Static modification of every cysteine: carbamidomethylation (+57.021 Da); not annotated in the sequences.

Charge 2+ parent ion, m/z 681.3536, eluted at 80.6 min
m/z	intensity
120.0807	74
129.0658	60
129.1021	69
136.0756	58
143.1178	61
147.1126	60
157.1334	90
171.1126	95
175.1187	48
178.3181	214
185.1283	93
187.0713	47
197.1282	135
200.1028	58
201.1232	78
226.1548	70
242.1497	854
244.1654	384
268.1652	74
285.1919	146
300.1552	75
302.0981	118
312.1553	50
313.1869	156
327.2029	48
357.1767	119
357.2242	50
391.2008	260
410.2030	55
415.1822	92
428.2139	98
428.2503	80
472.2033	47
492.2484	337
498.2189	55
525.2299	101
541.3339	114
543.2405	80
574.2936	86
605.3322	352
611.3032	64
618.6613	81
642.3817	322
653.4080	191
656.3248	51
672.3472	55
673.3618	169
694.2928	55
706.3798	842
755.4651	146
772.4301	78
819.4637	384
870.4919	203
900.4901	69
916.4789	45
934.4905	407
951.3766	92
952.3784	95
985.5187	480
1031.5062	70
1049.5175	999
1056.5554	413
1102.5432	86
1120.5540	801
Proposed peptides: {"AGLADDLTLTM(ox)PK": "near certain, 99%"}
Modified residues: oxidation on M11
Elemental formula: C58H100N14O21S
Calculated monoisotopic mass: 1360.6908 Da
Precursor error: +1.3 ppm
Bond coverage: 11 of 12
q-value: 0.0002
Residues the ladder does not order: A1-G2
Peak annotations: 147.1126 -> y1+ | 244.1654 -> y2+ | 391.2008 -> y3+ | 492.2484 -> y4+ | 605.3322 -> y5+ | 706.3798 -> y6+ | 819.4637 -> y7+ | 934.4905 -> y8+ | 1049.5175 -> y9+ | 1120.5540 -> y10+ | 129.0658 -> b2+ | 242.1497 -> b3+ | 313.1869 -> b4+ | 428.2139 -> b5+ | 543.2405 -> b6+ | 656.3248 -> b7+ | 129.1021 -> y1-H2O+ | 226.1548 -> y2-H2O+ | 327.2029 -> y3-CH4SO+ | 428.2503 -> y4-CH4SO+ | 541.3339 -> y5-CH4SO+ | 642.3817 -> y6-CH4SO+ | 755.4651 -> y7-CH4SO+ | 870.4919 -> y8-CH4SO+ | 916.4789 -> y8-H2O+ | 985.5187 -> y9-CH4SO+ | 1031.5062 -> y9-H2O+ | 1056.5554 -> y10-CH4SO+ | 1102.5432 -> y10-H2O+ | 410.2030 -> b5-H2O+ | 525.2299 -> b6-H2O+ | 285.1919 -> a4+ | 672.3472 -> precursor-H2O++ | 143.1178 -> int(GL-CO) | 157.1334 -> int(LA-CO) | 171.1126 -> int(GL) | 185.1283 -> int(LA) | 187.0713 -> int(AD) | 300.1552 -> int(LAD) | 302.0981 -> int(ADD) | 415.1822 -> int(LADD)
Another precursor seems to contribute: DLQTNVDSAQAQVVAEQAR (3+, m/z 681.68): 175.1187 -> y1+ | 357.1767 -> b3+ | 574.2936 -> y5+ | 673.3618 -> y6+ | 772.4301 -> y7+ | 900.4901 -> y8+

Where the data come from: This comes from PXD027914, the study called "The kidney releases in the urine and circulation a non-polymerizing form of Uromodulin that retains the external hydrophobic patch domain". Sample details: organism: Homo sapiens; method: Orbitrap Fusion Lumos, trypsin digest, EThcD. Protein cleavage by trypsin. Which fragmentation method? HCD.